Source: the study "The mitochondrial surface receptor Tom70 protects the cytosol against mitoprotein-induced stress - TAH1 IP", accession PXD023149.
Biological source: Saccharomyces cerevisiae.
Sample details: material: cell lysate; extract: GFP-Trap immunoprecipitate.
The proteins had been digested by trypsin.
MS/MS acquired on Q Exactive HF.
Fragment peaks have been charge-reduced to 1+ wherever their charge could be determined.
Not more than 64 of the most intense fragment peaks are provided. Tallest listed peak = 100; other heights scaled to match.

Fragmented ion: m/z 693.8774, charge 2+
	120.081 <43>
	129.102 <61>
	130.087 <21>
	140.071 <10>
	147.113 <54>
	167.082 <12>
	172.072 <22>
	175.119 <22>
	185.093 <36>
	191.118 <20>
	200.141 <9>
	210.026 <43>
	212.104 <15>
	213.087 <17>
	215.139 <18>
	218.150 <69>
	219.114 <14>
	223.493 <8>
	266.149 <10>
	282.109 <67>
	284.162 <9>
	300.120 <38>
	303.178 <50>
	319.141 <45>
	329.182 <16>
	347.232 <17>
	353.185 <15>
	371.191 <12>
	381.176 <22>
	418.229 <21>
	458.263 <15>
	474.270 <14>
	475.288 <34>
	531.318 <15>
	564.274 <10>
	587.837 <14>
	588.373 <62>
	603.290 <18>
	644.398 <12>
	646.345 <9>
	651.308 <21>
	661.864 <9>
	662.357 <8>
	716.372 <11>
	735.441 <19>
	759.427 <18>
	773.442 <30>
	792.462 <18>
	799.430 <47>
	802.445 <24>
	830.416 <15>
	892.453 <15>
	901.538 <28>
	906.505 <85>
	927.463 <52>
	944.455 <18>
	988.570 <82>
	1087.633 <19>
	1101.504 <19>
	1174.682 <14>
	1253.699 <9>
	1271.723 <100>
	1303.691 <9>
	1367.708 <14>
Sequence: DPSVSKEILAEAK [almost certain]
Mods: none; Mass error: +0.0 ppm; Cleavages seen: 11 of 12; From protein: Immunoglobulin G-binding protein A (spa, P38507); Species: Staphylococcus aureus; Neutral mass: 1385.740 Da; Cleavage: one end was not made by the enzyme; Stretches of unproven order: A10-E11
Fragment ions:
1271.723	y12
988.570	y9
218.150	y2
282.109	b3-H2O
129.102	y1-H2O
147.113	y1
300.120	b3
185.093	a2
773.442	y7
901.538	y8
381.176	b4-H2O
130.087	y1-NH3
418.229	y4
1087.633	y10
213.087	b2
329.182	y3-H2O
458.263	int SKEI
531.318	y5
587.837	y11++
371.191	int PSVS
644.398	y6
266.149	int PSV-H2O
200.141	y2-H2O
284.162	int PSV